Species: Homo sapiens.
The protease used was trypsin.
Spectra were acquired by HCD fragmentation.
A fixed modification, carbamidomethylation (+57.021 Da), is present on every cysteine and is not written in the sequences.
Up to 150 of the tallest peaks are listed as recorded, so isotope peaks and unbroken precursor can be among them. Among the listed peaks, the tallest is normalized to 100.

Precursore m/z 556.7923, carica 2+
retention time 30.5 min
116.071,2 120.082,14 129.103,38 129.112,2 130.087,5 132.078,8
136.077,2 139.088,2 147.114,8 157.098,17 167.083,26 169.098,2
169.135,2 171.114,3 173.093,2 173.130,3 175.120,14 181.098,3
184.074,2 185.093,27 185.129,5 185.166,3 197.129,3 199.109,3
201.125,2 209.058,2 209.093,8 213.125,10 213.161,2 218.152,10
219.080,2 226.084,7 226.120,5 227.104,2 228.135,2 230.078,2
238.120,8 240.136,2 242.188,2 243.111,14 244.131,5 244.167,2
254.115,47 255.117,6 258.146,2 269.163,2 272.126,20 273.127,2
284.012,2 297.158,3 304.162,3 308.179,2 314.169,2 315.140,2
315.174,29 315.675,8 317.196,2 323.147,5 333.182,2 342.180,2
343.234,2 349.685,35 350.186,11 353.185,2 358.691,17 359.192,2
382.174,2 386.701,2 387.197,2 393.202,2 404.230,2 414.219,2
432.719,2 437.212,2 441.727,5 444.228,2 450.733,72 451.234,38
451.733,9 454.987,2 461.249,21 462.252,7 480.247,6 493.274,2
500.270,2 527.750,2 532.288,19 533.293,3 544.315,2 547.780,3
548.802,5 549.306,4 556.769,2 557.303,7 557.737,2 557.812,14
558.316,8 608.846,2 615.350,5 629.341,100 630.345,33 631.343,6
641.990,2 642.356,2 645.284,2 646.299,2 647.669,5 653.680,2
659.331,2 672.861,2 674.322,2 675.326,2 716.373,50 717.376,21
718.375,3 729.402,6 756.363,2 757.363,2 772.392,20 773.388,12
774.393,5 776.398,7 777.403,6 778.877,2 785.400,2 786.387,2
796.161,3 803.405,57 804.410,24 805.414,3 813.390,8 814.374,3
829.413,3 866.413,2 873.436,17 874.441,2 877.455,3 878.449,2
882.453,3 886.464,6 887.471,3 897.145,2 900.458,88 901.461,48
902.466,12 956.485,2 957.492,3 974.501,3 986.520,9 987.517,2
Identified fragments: y1 +R (175.120) | y3 +AA (317.196) | y4 +S (404.230) | y5 +G (461.249) | y6 +A (532.288) | y7 +P (629.341) | y7²⁺ (315.174) | y8 +S (716.373) | y8²⁺ (358.691) | y9 +S (803.405) | y10 +P (900.458) | y10²⁺ (450.733) | y11²⁺ +V (500.270) | b2 +(ac)-AV (213.125) | y4-NH3 (387.197) | y8-H2O²⁺ (349.685) | y9-H2O (785.400) | y9-H2O²⁺ (393.202) | y10-H2O (882.453) | y10-H2O²⁺ (441.727) | a2 (185.129) | PS-CO internal (157.098) | PS-H2O internal (167.083) | PA internal (169.098) | VP-CO internal (169.135) | PS internal (185.093) | VP internal (197.129) | PAG internal (226.120) | PSS-H2O internal (254.115) | PSS internal (272.126) | PSS-H2O internal 13C (255.117) | PSS internal 13C (273.127) | y7²⁺ 13C (315.675) | y8-H2O²⁺ 13C (350.186) | y8²⁺ 13C (359.192) | y10²⁺ 13C (451.234) | y10²⁺ 13C2 (451.733) | y5 13C (462.252) | y6 13C (533.293) | y7 13C (630.345) | y7 13C2 (631.343) | y8 13C (717.376) | y8 13C2 (718.375) | y9 13C (804.410) | y9 13C2 (805.414) | y10 13C (901.461) | y10 13C2 (902.466)
Leading candidate: (ac)-AVPSSPAGSAAR [99%]
Modified residues: acetylation on the N-terminus
Mass error: +7.1 ppm
Intensity explained: 68%
Source protein: Coiled-coil domain-containing protein 117 (CCDC117, Q8IWD4)
Location: 49-60
Measured neutral mass: 1111.570 Da
Order not shown by the fragments: none